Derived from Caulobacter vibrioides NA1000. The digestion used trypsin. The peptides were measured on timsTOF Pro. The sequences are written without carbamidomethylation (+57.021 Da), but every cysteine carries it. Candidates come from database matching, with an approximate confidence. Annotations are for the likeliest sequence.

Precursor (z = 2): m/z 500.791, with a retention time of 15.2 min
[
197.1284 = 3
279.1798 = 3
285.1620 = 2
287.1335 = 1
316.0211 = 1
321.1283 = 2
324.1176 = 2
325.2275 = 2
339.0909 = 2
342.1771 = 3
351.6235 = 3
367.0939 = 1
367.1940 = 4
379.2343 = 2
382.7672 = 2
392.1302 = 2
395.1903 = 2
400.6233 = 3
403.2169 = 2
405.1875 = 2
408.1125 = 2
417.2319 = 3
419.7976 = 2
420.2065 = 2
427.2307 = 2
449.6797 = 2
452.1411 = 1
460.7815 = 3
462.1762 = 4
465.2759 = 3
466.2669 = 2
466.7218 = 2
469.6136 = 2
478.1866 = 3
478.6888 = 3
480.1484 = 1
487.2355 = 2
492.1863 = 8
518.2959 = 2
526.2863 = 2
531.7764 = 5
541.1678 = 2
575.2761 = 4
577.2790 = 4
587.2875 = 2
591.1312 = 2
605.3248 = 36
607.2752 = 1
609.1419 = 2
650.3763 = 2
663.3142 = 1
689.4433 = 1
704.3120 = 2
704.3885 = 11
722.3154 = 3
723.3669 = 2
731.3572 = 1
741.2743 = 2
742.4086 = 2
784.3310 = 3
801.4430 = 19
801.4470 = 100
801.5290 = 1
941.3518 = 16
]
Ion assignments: 518.2959 is y4; 605.3248 is y5; 704.3885 is y6; 801.4470 is y7; 465.2759 is y8^2; 287.1335 is y2-NH3; 279.1798 is b3-H2O; 379.2343 is b4-NH3; 466.2669 is b5-NH3; 197.1284 is PV internal
Proposed sequence: AKPVSTIER 0.99
PTMs: none
Elemental formula: C43H77N13O14
Monoisotopic mass: 999.5713 Da
Backbone bonds with an ion: 5 of 8
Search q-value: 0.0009
Source protein: GumN superfamily protein (CCNA_03815, A0A0H3CEF6)
Position in protein: 174-182
Specificity: one end was not made by the enzyme
Stretches of unproven order: T6-R9